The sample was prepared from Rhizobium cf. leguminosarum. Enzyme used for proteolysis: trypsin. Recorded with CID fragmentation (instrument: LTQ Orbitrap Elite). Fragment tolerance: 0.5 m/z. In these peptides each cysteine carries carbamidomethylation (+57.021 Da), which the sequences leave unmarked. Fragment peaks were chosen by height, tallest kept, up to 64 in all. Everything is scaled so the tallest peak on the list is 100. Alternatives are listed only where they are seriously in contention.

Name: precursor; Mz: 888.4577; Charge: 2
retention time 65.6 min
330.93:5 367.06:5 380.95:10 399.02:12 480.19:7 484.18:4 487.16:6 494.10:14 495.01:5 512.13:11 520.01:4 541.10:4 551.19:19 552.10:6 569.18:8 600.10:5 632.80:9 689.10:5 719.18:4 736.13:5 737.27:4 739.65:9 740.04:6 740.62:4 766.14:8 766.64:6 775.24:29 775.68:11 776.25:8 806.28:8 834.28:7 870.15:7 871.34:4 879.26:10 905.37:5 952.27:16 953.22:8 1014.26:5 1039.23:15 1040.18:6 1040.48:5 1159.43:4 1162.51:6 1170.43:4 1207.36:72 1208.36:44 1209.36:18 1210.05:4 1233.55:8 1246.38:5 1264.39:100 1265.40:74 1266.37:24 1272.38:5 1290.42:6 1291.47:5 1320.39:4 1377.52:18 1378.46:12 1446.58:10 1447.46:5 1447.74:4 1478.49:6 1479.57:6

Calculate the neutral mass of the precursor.
A neutral mass of 1774.901 Da follows from (m/z − 1.00728) × 2.

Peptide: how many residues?
Peptide length = 17 residues.

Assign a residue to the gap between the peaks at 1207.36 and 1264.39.
The spacing of 57.03 matches glycine (G), whose residue mass is 57.02.

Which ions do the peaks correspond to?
{"y6+": 736.13, "y8+ +SE": 952.27, "y9+ +S": 1039.23, "y11+ +PA": 1207.36, "y12+ +G": 1264.39, "y12++": 632.80, "y13+ +L": 1377.52, "y13++": 689.10, "y14+ +T": 1478.49, "y14++": 739.65, "y15++ +A": 775.24, "b4+": 399.02, "b5+ +L": 512.13, "b6+ +G": 569.18, "b8+ +PA": 737.27, "y12-H2O+": 1246.38, "b4-H2O+": 380.95, "b5-H2O+": 494.10, "b6-H2O+": 551.19, "b9-H2O+": 806.28, "a5+": 484.18, "precursor-H2O++": 879.26, "b5-H2O+ isotope": 495.01, "b6-H2O+ isotope": 552.10, "y8+ isotope": 953.22, "y9+ isotope": 1040.18, "y11+ isotope": 1208.36, "y12+ isotope": 1265.40, "y13+ isotope": 1378.46, "y14+ isotope": 1479.57}

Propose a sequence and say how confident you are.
{"ILATLGPASSEESMIEK": 0.98}

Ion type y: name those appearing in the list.
y6, y8, y9, y11, y12, y13, y14 and y15.